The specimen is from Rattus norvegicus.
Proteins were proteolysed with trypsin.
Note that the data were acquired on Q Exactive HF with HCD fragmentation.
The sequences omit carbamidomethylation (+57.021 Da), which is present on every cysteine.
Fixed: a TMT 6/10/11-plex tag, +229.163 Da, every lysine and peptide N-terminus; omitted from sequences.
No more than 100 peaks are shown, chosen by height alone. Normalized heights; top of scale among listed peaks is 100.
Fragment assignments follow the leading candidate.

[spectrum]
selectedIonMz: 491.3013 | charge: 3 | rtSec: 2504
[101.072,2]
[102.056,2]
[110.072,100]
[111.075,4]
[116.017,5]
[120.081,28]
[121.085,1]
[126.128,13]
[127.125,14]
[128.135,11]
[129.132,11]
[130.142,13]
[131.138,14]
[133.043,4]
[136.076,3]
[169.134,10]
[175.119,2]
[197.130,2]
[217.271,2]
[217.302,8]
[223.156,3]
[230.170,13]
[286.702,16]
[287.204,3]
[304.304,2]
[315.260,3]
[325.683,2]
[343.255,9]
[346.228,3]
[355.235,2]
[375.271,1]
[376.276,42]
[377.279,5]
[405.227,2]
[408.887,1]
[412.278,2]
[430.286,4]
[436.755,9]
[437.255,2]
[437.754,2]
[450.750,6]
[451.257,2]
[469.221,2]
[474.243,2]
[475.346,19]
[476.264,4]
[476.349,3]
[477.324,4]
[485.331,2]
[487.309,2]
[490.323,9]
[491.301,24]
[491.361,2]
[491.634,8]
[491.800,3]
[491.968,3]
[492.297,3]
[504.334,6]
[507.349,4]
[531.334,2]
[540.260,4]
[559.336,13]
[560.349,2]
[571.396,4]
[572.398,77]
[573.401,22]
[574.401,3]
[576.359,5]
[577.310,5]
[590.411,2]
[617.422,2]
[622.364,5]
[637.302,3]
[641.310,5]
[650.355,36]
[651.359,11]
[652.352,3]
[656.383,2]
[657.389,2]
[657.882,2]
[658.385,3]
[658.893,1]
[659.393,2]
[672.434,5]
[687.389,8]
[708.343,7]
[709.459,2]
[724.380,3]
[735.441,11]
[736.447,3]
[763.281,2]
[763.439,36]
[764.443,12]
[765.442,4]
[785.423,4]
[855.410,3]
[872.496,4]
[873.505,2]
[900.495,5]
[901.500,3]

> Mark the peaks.
376.276 = y1 | 475.346 = y2 | 572.398 = y3 | 286.702 = y3^2+ | 709.459 = y4 | 355.235 = y4^2+ | 343.255 = b1 | 650.355 = b3 | 763.439 = b4 | 900.495 = b5 | 450.750 = b5^2+ | 315.260 = a1 | 622.364 = a3 | 735.441 = a4 | 491.301 = precursor^3+ | 736.447 = precursor^2+ | 169.134 = internal PV-CO | 197.130 = internal PV | 110.072 = immonium H | 120.081 = immonium F | 133.043 = immonium C(cam) | 230.170 = tag ion | 126.128 = reporter ion | 127.125 = reporter ion | 128.135 = reporter ion | 129.132 = reporter ion | 130.142 = reporter ion | 131.138 = reporter ion | 111.075 = immonium H M+1 | 121.085 = immonium F M+1 | 287.204 = y3^2+ M+1 | 377.279 = y1 M+1 | 476.349 = y2 M+1 | 491.634 = precursor^3+ M+1 | 491.968 = precursor^3+ M+2 | 573.401 = y3 M+1 | 574.401 = y3 M+2 | 651.359 = b3 M+1 | 764.443 = b4 M+1 | 765.442 = b4 M+2 | 901.500 = b5 M+1

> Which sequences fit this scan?
LFCLHPVK
Match probability: 99%
Not ruled out: none close